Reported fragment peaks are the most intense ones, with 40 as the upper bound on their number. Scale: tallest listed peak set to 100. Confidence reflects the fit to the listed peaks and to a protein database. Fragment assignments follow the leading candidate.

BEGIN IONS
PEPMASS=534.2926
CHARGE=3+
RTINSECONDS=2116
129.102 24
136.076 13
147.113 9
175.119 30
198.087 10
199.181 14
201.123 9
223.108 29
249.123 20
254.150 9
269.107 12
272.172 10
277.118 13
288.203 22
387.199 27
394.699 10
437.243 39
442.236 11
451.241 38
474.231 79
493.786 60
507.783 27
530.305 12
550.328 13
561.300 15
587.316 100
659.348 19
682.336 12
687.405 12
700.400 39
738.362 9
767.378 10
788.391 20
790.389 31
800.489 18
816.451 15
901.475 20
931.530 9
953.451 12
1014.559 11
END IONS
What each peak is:
| m/z | ion |
|---|---|
| 175.119 | y1 |
| 201.123 | internal LS |
| 387.199 | y3 |
| 394.699 | b7 2+ |
| 442.236 | b8-H2O 2+ |
| 451.241 | b8 2+ |
| 474.231 | y4 |
| 507.783 | b9 2+ |
| 530.305 | b5 |
| 587.316 | y5 |
| 659.348 | b6 |
| 700.400 | y6 |
| 788.391 | b7 |
| 901.475 | b8 |
| 1014.559 | b9 |
Rank 1: SGTRKEELLLSPDR (near certain)
Modifications: none | Calculated monoisotopic mass: 1599.8580 Da | Bond coverage: 8 of 13 | Source protein: Transcription termination factor Rho (rho, A0AA86AJW6)
Further peaks fit a co-eluting peptide: HMIGGEIIAK (2+, m/z 534.80): y1 147.113, b2 269.107, y7 687.405, b7 738.362, y8 800.489, y9 931.530

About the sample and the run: The study covers Sulfurospirillum multivorans and Sulfurospirillum cavolei NBRC 109482. Conditions of this sample: material: cells; extract: crude extract, short SDS gel cleanup. Digestion enzyme: trypsin. Instrument used: Orbitrap Fusion. Fragmentation used: HCD.